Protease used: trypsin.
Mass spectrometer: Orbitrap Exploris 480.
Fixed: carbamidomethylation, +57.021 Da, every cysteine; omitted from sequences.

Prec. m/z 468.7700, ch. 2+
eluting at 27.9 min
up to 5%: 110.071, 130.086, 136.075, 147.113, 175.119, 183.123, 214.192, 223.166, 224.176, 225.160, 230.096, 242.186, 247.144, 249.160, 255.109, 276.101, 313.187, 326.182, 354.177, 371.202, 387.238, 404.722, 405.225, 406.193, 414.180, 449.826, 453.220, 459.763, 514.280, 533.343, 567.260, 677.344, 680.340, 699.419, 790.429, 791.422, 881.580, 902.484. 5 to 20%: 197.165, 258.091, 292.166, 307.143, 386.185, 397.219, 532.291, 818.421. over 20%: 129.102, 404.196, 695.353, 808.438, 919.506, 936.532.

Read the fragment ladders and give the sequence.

A neutral mass of 935.525 Da follows from the precursor at m/z 468.7700 with charge 2+.

y series, C-terminal end first, starting from the mass of water plus a proton (19.018):
y1 147.113: +128.095 = K
y2 307.143: +160.030 = C(+57.02)
y3 404.196: +97.053 = P
y4 532.291: +128.095 = K
y5 695.353: +163.062 = Y
y6 808.438: +113.085 = L/I
From the final y ion to the whole peptide (MH+): 128.09 = K

The b ions, taken from the N-terminus, build up from a proton (1.007):
b2 242.186: +241.179 = a mass that would fit K + L/I
b4 533.343: +291.157 = a mass that would fit K + Y
b6 790.429: +257.086 = a mass that would fit C(+57.02) + P, or E + Q
End of the b ladder to MH+ - H2O: 128.09 = K

The assignment is KIYKPCK, and calculation gives its mass as 935.526 Da. The masses do not tell L from I, so that choice is not read from the ladders.

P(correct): 99%
Peak labels:
404.196	y(3)
129.102	y(1)-H2O
695.353	y(5)
808.438	y(6)
936.532	precursor
532.291	y(4)
258.091	internal PC
386.185	y(3)-H2O
307.143	y(2)
292.166	internal YK
147.113	y(1)
225.160	b(2)-NH3
514.280	y(4)-H2O
130.086	y(1)-NH3
242.186	b(2)
533.343	b(4)
224.176	b(2)-H2O
404.722	y(6)(2+)
214.192	a(2)
790.429	b(6)
230.096	internal PC-CO
136.075	imm Y
387.238	b(3)-H2O
459.763	precursor-H2O(2+)